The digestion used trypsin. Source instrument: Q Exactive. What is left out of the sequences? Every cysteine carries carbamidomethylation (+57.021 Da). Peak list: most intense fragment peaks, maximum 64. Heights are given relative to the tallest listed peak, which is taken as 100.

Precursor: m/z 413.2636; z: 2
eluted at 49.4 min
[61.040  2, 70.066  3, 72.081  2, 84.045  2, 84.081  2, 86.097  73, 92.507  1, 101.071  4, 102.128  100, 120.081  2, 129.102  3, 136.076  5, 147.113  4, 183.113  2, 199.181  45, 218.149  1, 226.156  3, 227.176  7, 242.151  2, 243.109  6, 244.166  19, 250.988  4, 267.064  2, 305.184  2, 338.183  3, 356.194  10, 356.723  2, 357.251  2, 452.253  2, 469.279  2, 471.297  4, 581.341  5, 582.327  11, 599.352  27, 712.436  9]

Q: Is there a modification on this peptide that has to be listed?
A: None to report.

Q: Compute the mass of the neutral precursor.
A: M = (m/z − 1.00728) × 2 = 824.513 Da.

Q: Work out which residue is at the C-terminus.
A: K = lysine.

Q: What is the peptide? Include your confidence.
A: LIQNLPK [very likely, 95%]

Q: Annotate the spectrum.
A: 70.066 immonium P | 84.045 immonium Q-NH3 | 84.081 immonium K-NH3 | 86.097 immonium L/I | 101.071 immonium Q | 129.102 y(1)-H2O | 147.113 y(1) | 199.181 a(2) | 226.156 y(2)-H2O | 227.176 b(2) | 242.151 int(IQ) | 243.109 int(QN) | 244.166 y(2) | 356.194 int(IQN) | 356.723 y(6)(2+) | 357.251 y(3) | 452.253 b(4)-NH3 | 469.279 b(4) | 471.297 y(4) | 582.327 y(5)-NH3 | 599.352 y(5) | 712.436 y(6)

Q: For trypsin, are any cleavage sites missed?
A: There are none.

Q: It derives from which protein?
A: Secreted protein, putative (IscW_ISCW011011, B7Q6E2, Ixodes scapularis), residues 20 to 26.

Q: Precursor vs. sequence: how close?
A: A theoretical m/z of 413.2633 puts the error at +0.8 ppm.

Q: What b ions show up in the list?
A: b2 and b4.